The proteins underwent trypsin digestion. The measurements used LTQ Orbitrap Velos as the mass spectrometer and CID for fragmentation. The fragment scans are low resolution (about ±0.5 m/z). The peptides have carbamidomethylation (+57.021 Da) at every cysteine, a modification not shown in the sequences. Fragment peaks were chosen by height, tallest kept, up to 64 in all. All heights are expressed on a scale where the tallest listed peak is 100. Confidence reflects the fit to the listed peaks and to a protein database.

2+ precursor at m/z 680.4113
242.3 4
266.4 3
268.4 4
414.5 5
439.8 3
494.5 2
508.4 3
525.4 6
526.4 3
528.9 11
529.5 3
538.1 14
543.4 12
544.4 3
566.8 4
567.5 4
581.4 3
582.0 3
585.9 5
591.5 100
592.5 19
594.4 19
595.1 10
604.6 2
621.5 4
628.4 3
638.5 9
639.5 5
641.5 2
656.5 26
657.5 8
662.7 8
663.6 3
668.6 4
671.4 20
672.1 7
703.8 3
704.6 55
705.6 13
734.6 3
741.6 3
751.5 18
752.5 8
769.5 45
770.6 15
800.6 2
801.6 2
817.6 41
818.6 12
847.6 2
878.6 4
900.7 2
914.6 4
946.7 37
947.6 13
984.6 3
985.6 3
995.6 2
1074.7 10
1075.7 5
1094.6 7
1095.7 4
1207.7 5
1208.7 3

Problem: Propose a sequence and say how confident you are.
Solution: ATLQEILPEVLK[Label:13C(6)]
Assignment confidence: high, 99%

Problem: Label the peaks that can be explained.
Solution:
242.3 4 unassigned
266.4 3 y2
268.4 4 b3-H2O
414.5 5 b4
439.8 3 unassigned
494.5 2 y4
508.4 3 unassigned
525.4 6 b5-H2O
526.4 3 unassigned
528.9 11 unassigned
529.5 3 unassigned
538.1 14 y9^2
543.4 12 b5
544.4 3 b5 13C
566.8 4 unassigned
567.5 4 unassigned
581.4 3 unassigned
582.0 3 unassigned
585.9 5 unassigned
591.5 100 y5
592.5 19 y5 13C
594.4 19 y10^2
595.1 10 unassigned
604.6 2 unassigned
621.5 4 unassigned
628.4 3 unassigned
638.5 9 b6-H2O
639.5 5 unassigned
641.5 2 unassigned
656.5 26 b6
657.5 8 b6 13C
662.7 8 unassigned
663.6 3 unassigned
668.6 4 unassigned
671.4 20 precursor-H2O^2
672.1 7 unassigned
703.8 3 unassigned
704.6 55 y6
705.6 13 y6 13C
734.6 3 unassigned
741.6 3 a7
751.5 18 b7-H2O
752.5 8 unassigned
769.5 45 b7
770.6 15 b7 13C
800.6 2 y7-NH3
801.6 2 unassigned
817.6 41 y7
818.6 12 y7 13C
847.6 2 unassigned
878.6 4 unassigned
900.7 2 unassigned
914.6 4 unassigned
946.7 37 y8
947.6 13 y8 13C
984.6 3 unassigned
985.6 3 unassigned
995.6 2 b9
1074.7 10 y9
1075.7 5 y9 13C
1094.6 7 b10
1095.7 4 b10 13C
1207.7 5 b11
1208.7 3 b11 13C